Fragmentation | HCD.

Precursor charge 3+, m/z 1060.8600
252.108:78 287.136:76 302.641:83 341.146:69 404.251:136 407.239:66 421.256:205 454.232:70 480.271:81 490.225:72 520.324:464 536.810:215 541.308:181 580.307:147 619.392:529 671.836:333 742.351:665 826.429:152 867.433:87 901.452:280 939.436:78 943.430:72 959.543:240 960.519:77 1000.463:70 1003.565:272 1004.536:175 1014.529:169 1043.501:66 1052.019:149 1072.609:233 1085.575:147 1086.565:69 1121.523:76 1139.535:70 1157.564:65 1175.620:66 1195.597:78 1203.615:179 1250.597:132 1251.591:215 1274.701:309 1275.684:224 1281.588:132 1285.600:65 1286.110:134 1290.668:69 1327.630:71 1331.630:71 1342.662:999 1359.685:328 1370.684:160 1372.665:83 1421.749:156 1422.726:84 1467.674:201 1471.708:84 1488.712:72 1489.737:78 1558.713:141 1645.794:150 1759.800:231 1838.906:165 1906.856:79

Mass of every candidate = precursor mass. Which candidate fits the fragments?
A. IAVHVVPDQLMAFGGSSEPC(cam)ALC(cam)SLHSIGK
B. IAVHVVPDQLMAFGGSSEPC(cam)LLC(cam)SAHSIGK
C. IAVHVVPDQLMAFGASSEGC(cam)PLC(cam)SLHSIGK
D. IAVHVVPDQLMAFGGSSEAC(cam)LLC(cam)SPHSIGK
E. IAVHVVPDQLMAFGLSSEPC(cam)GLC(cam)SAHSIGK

IAVHVVPDQLMAFGGSSEPC(cam)ALC(cam)SLHSIGK, labeled A.

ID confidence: near certain, 99%
Matched peaks: 341.15 (internal PDQ); 404.25 (y4+); 407.24 (b8-H2O++); 421.26 (b4+); 454.23 (internal PDQL); 480.27 (b9++); 520.32 (b5+); 536.81 (b10++); 541.31 (y5+); 619.39 (b6+); 671.84 (y12++); 901.45 (y8+); 959.54 (b9+); 1014.53 (y9+); 1072.61 (b10+); 1085.58 (y10+); 1274.70 (b12+); 1281.59 (y24++); 1342.66 (y12+); 1421.75 (b13+); 1471.71 (y13+); 1489.74 (y28-H2O++); 1558.71 (y14+); 1645.79 (y15+); 1759.80 (y17+); 1838.91 (b18+); 1906.86 (y18+)